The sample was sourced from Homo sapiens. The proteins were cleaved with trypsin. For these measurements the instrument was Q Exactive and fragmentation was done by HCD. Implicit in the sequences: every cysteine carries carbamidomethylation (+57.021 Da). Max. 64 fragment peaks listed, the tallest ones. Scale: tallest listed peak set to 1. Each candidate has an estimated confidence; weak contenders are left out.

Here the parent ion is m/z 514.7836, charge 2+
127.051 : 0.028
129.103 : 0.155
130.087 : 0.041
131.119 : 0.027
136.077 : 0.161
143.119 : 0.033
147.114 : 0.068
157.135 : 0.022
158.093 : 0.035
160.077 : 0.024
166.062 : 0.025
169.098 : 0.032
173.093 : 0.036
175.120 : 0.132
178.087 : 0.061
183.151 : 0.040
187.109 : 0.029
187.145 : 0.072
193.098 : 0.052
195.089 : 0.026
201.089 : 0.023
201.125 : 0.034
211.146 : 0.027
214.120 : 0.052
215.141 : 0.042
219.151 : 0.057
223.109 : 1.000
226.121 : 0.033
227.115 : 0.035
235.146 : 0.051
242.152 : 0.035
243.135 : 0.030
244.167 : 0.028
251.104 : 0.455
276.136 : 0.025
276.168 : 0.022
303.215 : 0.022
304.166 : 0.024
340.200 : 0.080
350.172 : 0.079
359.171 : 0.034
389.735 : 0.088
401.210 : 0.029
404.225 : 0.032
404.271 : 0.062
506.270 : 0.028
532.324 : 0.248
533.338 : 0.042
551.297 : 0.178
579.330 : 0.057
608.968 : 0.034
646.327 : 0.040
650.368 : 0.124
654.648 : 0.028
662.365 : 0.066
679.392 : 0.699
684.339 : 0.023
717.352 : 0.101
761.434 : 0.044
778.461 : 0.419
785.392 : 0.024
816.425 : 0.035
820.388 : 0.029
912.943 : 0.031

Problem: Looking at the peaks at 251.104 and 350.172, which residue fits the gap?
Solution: The gap amounts to 99.068; the matching residue is valine (V) at residue mass 99.068.

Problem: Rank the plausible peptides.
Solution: SYVFQTRK
Certainty: high
Alternatives: none

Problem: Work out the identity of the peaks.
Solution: 129.103 y1-H2O | 130.087 y1-NH3 | 136.077 immonium Y | 147.114 y1 | 223.109 a2 | 251.104 b2 | 276.136 internal FQ | 303.215 y2 | 340.200 y5(2+) | 350.172 b3 | 389.735 y6(2+) | 506.270 parent-NH3(2+) | 532.324 y4 | 662.365 y5-NH3 | 679.392 y5 | 761.434 y6-NH3 | 778.461 y6

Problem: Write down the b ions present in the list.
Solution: b2 and b3.